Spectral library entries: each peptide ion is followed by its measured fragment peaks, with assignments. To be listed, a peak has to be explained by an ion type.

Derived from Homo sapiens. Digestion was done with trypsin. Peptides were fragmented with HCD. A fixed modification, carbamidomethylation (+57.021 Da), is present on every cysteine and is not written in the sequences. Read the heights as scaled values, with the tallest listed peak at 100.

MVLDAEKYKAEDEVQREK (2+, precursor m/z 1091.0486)
129.102 27 y1-H2O
203.121 34 a2
231.116 46 b2
344.198 6 b3
429.198 7 int LDAE
432.256 12 y3
459.227 17 b4
492.248 6 int AEKY
530.266 17 b5
560.317 15 y4
659.388 17 y5
697.847 6 y11^2
761.899 23 y12^2
787.401 7 b7
788.423 91 y6
817.417 5 y13-H2O^2
826.419 15 y13^2
861.935 86 y14^2
903.456 30 y7
919.449 18 y15^2
932.457 13 b8-H2O
950.464 48 b8
953.473 15 b16^2
967.486 6 y16-NH3^2
975.992 34 y16^2
1018.001 25 b17^2
1025.517 13 y17^2
1032.490 28 y8
1078.560 18 b9
1082.036 72 prec-H2O^2
1085.526 5 y9-H2O
1103.527 88 y9
1149.591 12 b10
1231.625 65 y10
1278.633 7 b11
1393.661 31 b12
1394.685 100 y11
1522.779 46 y12
1651.827 6 y13
1837.874 4 y15
Certainty: 0.99